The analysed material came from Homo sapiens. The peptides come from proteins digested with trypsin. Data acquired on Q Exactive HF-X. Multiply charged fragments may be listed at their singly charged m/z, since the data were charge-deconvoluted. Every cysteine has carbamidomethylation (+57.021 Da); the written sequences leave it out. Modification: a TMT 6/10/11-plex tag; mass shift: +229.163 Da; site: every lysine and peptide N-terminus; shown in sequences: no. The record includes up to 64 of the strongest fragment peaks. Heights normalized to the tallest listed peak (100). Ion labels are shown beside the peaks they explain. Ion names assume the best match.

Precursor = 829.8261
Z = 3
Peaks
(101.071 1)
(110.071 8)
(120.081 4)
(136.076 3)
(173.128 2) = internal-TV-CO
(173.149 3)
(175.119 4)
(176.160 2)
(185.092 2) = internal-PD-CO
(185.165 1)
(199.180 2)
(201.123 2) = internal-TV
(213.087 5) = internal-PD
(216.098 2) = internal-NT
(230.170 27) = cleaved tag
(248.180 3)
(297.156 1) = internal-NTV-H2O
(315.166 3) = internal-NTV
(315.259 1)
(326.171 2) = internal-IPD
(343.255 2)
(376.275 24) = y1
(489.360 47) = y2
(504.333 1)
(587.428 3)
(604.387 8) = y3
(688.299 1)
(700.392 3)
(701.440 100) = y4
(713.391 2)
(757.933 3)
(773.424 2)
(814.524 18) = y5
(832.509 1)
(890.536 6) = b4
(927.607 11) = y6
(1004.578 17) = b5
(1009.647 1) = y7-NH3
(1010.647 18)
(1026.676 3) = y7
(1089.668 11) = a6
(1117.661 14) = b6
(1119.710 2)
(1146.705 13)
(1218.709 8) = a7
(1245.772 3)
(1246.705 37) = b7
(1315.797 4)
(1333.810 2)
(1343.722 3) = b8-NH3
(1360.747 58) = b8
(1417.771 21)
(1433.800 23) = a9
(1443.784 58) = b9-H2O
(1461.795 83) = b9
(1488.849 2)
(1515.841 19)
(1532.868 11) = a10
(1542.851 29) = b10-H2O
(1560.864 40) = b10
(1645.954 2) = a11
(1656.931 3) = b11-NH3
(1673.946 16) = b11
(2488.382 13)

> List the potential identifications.
SKSENLENTVIIPDIK [99%]

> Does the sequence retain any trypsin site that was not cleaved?
Count: 1. Location: after K2.